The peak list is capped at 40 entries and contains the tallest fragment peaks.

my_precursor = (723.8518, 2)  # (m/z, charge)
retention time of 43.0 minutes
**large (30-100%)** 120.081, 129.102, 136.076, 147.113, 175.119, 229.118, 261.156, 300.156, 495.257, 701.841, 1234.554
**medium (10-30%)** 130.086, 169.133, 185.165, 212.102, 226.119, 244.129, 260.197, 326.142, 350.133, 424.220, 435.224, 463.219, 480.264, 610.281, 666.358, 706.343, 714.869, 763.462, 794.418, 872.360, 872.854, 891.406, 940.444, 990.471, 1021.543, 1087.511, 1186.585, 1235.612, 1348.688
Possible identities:
1. VLDEVEITEEDR 90%
Modified residues: none; Elemental formula: C60H99N15O26; Calculated monoisotopic mass: 1445.6886 Da; Mass error: +0.3 ppm; Explained intensity: 11%; Bonds covered: 4 of 11; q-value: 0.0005; Residues the ladder does not order: V1-L2, D3-E4, E6-D11
Fragment assignments:
175.119,y_1
1234.554,y_10
891.406,y_7
185.165,a_2
990.471,y_8

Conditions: The sample: organism: Metallosphaera javensis and Candidatus Micrarchaeota ARM-1; material: whole cells; treatment: co-culture with symbiont ARM-1. Proteins were proteolysed with trypsin. Acquired on Orbitrap Exploris 480 with HCD.